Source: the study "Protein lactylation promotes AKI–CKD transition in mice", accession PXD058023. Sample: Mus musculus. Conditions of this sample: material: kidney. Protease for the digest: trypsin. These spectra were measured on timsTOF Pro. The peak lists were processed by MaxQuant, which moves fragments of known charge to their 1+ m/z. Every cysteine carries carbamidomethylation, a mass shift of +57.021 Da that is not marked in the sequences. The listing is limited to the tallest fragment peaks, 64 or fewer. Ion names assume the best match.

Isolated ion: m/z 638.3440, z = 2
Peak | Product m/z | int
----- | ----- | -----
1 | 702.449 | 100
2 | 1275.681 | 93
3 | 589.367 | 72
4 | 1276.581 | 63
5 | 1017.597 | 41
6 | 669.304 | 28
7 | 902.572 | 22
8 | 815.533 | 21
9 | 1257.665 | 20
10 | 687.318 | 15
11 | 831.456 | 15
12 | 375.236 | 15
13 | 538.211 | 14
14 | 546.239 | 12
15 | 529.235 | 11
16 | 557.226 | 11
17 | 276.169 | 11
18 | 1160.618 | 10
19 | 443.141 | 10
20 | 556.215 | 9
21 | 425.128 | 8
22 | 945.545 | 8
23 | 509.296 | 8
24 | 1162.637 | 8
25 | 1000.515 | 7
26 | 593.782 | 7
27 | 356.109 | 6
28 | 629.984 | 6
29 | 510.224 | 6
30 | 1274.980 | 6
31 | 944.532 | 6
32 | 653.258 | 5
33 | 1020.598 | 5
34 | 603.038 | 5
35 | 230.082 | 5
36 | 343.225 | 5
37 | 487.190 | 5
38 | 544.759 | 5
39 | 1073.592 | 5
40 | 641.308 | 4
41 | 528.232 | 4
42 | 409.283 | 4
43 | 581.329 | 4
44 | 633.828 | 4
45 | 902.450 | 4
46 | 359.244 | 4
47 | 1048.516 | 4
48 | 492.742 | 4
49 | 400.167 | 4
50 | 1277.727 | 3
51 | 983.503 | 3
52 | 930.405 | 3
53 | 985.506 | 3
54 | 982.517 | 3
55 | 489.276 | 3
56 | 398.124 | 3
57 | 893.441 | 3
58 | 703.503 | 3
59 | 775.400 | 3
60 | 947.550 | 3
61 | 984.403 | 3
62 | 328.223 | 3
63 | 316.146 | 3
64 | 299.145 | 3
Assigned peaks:
| m/z | ion |
|---|---|
| 276.169 | y2 |
| 375.236 | y3 |
| 589.367 | y4 |
| 702.449 | y5 |
| 815.533 | y6 |
| 902.572 | y7 |
| 1017.597 | y8 |
| 509.296 | y8 2+ |
| 687.318 | b6 |
| 1000.515 | b8 |
| 356.109 | b3-H2O |
| 443.141 | b4-H2O |
| 556.215 | b5-H2O |
| 669.304 | b6-H2O |
| 982.517 | b8-H2O |
| 983.503 | b8-NH3 |
| 1275.681 | prec |
| 328.223 | IK[hydroxyisobutyryl] internal |
Candidate peptides:
* EEDSIIK[hydroxyisobutyryl]VTR (0.90)
Molecular formula: C54H94N14O21; Mass error: +1.3 ppm; Intensity explained: 59%; Bonds covered: 7 of 9; Observed mass: 1274.673 Da; Order taken from the database: T9-R10